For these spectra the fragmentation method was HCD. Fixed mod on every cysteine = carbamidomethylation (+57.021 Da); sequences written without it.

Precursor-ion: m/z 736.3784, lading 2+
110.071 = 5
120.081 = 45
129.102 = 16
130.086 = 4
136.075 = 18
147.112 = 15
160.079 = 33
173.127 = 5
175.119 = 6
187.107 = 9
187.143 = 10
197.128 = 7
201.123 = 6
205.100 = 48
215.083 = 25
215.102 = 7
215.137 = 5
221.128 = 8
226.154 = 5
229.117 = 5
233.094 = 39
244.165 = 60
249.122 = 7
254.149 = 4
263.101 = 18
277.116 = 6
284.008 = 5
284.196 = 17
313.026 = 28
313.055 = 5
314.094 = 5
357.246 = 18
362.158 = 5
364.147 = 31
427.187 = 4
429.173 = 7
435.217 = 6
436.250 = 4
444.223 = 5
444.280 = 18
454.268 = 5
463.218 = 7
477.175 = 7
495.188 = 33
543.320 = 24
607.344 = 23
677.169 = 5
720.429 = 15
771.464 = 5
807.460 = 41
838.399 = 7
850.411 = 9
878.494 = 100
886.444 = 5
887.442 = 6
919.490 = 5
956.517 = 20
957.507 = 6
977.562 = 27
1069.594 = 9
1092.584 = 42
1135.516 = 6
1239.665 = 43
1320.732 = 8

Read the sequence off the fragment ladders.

The neutral mass of the precursor (m/z 736.3784, 2+) is 1470.742 Da.

y ladder as read from the C-terminus, with water plus a proton (19.018) as the base:
y1 147.112: +128.094 = K
y2 244.165: +97.053 = P
y3 357.246: +113.081 = L/I
y4 444.280: +87.034 = S
y5 607.344: +163.064 = Y
y6 720.429: +113.085 = L/I
y7 807.460: +87.031 = S
y8 878.494: +71.034 = A
y9 977.562: +99.068 = V
y10 1092.584: +115.022 = D
y11 1239.665: +147.081 = F
What remains between the final y ion and the whole peptide (MH+)? 232.08 = a gap that may be M + T (this step gives no order)

b ions in order from the N-terminus, measured from a proton (1.007):
b2 233.094: +232.087 = a gap that may be M + T (this step gives no order)
b4 495.188: +262.094 = a gap that may be D + F, or M + M (this step gives no order)

Together the steps give [232.087]FDVASLYSLPK, with each open stretch written as its mass. Mass does not tell L from I, so L stands for either.

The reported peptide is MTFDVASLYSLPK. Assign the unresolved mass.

232.087: MT, 232.088 by calculation
Its calculated mass is 1470.743 Da, and the precursor gives 1470.742.

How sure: 99%
Peak labels:
120.081: imm F
129.102: y1-H2O
130.086: y1-NH3
136.075: imm Y
147.112: y1
173.127: int(SL-CO)
187.107: int(DV-CO)
201.123: int(SL)
205.100: a2
215.083: b2-H2O
215.102: int(DV)
221.128: int(TF-CO)
226.154: y2-H2O
233.094: b2
244.165: y2
249.122: int(TF)
263.101: int(FD)
357.246: y3
362.158: b3-H2O
364.147: int(TFD)
444.280: y4
463.218: int(TFDV)
477.175: b4-H2O
495.188: b4
607.344: y5
720.429: y6
807.460: y7
878.494: y8
977.562: y9
1092.584: y10
1239.665: y11